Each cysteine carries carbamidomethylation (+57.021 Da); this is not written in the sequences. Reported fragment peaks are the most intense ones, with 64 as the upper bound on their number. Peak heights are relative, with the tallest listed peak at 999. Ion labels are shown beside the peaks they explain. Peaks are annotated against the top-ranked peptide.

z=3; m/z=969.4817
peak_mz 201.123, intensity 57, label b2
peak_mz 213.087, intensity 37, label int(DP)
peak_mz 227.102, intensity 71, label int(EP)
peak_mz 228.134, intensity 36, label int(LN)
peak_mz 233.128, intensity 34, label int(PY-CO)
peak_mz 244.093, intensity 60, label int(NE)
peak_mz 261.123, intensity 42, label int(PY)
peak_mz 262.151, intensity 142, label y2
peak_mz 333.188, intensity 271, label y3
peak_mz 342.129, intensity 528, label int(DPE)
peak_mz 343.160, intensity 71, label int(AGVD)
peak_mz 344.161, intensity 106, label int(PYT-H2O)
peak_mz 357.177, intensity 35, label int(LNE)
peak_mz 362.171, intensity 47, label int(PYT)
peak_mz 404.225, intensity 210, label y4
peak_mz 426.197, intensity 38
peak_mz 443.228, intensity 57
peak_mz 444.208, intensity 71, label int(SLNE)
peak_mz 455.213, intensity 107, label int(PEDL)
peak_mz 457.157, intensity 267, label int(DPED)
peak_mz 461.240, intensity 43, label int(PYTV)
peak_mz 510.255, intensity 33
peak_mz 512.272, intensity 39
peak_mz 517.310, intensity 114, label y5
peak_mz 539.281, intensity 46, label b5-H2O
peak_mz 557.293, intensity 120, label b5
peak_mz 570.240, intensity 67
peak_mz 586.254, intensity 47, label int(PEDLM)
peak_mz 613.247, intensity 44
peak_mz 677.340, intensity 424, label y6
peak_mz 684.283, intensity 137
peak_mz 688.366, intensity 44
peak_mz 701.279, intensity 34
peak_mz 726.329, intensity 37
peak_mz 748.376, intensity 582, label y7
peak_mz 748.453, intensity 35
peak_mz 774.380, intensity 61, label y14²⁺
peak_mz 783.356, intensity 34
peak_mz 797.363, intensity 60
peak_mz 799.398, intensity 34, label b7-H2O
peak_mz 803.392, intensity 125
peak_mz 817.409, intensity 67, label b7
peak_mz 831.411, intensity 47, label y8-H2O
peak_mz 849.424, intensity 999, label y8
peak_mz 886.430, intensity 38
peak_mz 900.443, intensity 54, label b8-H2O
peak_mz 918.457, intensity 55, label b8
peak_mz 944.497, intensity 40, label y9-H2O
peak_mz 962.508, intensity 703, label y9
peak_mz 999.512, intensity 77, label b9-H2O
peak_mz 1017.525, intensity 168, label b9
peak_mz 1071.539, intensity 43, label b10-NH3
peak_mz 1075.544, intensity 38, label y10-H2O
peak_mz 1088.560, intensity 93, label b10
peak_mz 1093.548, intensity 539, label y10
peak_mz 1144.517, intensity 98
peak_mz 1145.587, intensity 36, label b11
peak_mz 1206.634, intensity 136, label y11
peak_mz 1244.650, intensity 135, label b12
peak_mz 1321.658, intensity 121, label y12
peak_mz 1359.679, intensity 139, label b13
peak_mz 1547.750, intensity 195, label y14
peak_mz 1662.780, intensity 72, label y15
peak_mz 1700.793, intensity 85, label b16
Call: LSLNEPYTVAGVDPEDLMLTACLAASR
Estimated probability: 99%
Modified residues: only the fixed ones; Formula: C125H204N32O43S2; Theoretical neutral mass: 2905.4201 Da; Explained intensity: 89%; Bond coverage: 20 of 26; Source protein: Plasma membrane ATPase (CTHT_0008510, G0S027); Residues: 385-411; Order not shown by the fragments: L1-S2, L3-E5, P6-Y7, P14-E15, S26-R27

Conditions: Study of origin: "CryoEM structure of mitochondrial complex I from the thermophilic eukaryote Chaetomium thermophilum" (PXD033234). Sampled organism(s): Thermochaetoides thermophila. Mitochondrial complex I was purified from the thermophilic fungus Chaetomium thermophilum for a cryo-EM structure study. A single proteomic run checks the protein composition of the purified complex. Conditions of this sample: material: purified mitochondrial complex I. The protease used was trypsin. The fragmentation method was HCD, and the measurements were made on Orbitrap Fusion Lumos.